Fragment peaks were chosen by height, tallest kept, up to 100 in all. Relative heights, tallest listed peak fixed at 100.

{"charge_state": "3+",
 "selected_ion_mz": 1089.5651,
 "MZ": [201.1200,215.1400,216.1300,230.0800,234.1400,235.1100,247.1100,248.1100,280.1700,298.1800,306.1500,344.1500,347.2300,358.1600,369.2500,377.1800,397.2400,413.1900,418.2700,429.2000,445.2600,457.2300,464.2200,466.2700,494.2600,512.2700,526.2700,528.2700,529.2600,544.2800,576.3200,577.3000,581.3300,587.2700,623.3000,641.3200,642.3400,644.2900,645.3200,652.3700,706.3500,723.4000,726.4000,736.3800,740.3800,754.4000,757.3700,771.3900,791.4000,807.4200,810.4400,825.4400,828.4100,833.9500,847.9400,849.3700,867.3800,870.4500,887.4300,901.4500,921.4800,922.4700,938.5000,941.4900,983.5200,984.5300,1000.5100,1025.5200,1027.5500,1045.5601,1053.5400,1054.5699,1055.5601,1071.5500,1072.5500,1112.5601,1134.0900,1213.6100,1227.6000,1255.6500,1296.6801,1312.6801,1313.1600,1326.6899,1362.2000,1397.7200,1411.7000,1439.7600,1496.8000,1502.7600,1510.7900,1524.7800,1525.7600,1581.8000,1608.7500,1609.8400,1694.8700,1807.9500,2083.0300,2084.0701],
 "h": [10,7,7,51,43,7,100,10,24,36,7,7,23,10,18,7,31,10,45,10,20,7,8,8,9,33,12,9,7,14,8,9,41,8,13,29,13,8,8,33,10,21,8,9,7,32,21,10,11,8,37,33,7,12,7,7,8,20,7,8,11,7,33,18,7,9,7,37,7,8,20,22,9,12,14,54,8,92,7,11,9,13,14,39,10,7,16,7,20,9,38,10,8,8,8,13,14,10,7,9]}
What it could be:
- VM[+15.9949]PSLVDEIALDKDDLGLITSSQSAAYAISK - 99%
Formula: C142H236N34O51S
Error: +2.9 ppm
Bonds covered: 21 of 30
Peptide ends: one end was not made by the enzyme
Residues the ladder does not order: V1-M2, P3-L5, D7-E8, K13-L16, I29-K31
Interpreted peaks: 247.1100 (b2) | 1213.6100 (y12) | 1112.5601 (y11) | 418.2700 (y4) | 581.3300 (y5) | 1326.6899 (y13) | 1510.7900 (y29^2+) | 1025.5200 (y10) | 810.4400 (y8) | 512.2700 (internal PSLVD) | 938.5000 (y9) | 652.3700 (y6) | 641.3200 (internal PSLVDE) | 347.2300 (y3) | 723.4000 (y7) | 1053.5400 (b10-18) | 1496.8000 (y15) | 544.2800 (b5) | 1072.5500 (b10 13C) | 1312.6801 (y25^2+) | 526.2700 (b5-18) | 1071.5500 (b10) | 921.4800 (y9-17) | 201.1200 (y4-17^2+) | 358.1600 (internal DEI) | 429.2000 (internal DEIA) | 1362.2000 (y26^2+) | 413.1900 (b4-18) | 1524.7800 (b14-18) | 984.5300 (y19^2+) | 1525.7600 (b14-17) | 1134.0900 (y22^2+) | 2083.0300 (y20) | 457.2300 (internal LVDE) | 1000.5100 (b9) | 887.4300 (b8) | 216.1300 (y2-18) | 377.1800 (internal AAYA) | 1027.5500 (b19^2+) | 740.3800 (y15-17^2+) | 215.1400 (internal IT) | 235.1100 (internal AY) | 1439.7600 (y14)

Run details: The sample analysed here came from Rattus norvegicus. The study compares the hepatotoxicity of 3-n-butylphthalide and its major metabolites in primary human and rat hepatocytes, and maps covalent protein adducts formed by the reactive metabolite 3-OH-NBP. It also tests whether glutathione or N-acetylcysteine reduces these adducts. The single deposited run appears to be a control sample from rat hepatocytes. Cleavage enzyme: trypsin. MS used: Q Exactive HF-X.